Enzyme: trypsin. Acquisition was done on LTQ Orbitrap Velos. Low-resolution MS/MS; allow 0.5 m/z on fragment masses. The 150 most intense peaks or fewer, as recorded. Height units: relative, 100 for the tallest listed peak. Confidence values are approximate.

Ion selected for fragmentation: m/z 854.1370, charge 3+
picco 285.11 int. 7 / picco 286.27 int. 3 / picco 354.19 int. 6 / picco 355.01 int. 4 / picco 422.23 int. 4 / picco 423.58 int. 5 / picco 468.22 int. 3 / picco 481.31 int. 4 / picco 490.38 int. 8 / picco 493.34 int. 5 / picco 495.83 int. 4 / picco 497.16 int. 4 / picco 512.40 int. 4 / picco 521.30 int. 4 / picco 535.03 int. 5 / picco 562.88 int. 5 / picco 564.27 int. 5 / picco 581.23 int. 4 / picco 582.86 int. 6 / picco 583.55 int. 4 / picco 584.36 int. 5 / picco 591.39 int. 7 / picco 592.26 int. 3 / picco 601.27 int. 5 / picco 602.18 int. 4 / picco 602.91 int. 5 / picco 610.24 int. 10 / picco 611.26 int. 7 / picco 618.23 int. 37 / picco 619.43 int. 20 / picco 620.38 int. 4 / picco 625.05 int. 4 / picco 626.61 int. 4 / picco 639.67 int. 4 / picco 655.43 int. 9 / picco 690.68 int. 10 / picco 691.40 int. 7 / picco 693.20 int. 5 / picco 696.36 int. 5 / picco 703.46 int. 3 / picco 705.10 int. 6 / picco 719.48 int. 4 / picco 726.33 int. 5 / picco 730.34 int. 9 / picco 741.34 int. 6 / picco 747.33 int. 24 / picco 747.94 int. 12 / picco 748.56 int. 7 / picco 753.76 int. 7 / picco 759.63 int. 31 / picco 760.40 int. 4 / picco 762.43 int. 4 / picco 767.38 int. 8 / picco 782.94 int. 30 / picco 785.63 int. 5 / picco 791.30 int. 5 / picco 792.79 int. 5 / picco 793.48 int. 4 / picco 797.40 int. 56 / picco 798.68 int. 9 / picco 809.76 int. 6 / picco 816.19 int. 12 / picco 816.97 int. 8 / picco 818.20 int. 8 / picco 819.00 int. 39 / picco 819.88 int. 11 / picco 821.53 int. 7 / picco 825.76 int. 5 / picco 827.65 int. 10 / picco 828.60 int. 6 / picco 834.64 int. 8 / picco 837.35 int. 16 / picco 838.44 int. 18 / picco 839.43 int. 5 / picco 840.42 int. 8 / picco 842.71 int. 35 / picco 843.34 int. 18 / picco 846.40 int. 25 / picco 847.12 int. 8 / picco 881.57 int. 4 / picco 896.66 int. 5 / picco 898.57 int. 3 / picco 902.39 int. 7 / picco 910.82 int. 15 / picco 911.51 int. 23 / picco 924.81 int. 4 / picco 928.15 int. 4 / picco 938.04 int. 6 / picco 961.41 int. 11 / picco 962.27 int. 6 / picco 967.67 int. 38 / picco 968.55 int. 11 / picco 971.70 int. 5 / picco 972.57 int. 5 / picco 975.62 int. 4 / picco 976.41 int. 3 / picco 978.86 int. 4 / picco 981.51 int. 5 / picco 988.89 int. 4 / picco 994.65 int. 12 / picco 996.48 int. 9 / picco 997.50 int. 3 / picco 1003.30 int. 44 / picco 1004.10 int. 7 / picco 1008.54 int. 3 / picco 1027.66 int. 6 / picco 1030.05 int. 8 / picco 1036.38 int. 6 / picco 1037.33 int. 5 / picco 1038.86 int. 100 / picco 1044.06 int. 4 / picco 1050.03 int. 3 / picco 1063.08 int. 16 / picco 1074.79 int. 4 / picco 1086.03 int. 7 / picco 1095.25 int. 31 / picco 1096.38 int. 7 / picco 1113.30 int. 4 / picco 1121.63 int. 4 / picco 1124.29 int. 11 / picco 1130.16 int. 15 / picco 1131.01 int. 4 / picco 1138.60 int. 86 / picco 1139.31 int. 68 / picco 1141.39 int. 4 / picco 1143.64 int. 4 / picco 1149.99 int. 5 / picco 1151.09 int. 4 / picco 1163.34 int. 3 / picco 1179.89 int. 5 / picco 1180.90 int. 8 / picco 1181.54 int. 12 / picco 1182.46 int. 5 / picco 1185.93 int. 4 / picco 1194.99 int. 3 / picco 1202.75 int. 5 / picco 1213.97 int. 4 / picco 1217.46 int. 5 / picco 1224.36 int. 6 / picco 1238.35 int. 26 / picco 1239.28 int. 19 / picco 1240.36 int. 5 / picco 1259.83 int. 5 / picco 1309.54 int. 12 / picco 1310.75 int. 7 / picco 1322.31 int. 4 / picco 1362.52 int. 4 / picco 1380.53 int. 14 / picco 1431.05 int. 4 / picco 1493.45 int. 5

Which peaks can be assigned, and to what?
618.23 is y_5, 747.33 is y_6, 846.40 is y_7, 961.41 is y_8, 1181.54 is y_10, 1238.35 is y_11, 1309.54 is y_12, 655.43 is y_12^2+, 1380.53 is y_13, 782.94 is y_15^2+, 910.82 is y_17^2+, 967.67 is y_18^2+, 1003.30 is y_19^2+, 1038.86 is y_20^2+, 1095.25 is y_21^2+, 1138.60 is y_22^2+, 759.63 is y_22^3+, 797.40 is y_23^3+, 816.19 is y_24^3+, 285.11 is b_3, 996.48 is b_10, 610.24 is b_7-NH3, 840.42 is a_9, 690.68 is y_13^2+ or b_15^2+, 730.34 is y_21^3+ or y_6-NH3, 962.27 is y_8 M+1, 997.50 is b_10 M+1, 1182.46 is y_10 M+1, 1239.28 is y_11 M+1

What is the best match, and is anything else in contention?
NGLSLAALKKALAAGGYDVEKNNSR [confident]

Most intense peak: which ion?
Ion: y_20^2+. m/z: 1038.86. Corresponds to the last 20 residues (AALKKALAAGGYDVEKNNSR), charge 2+.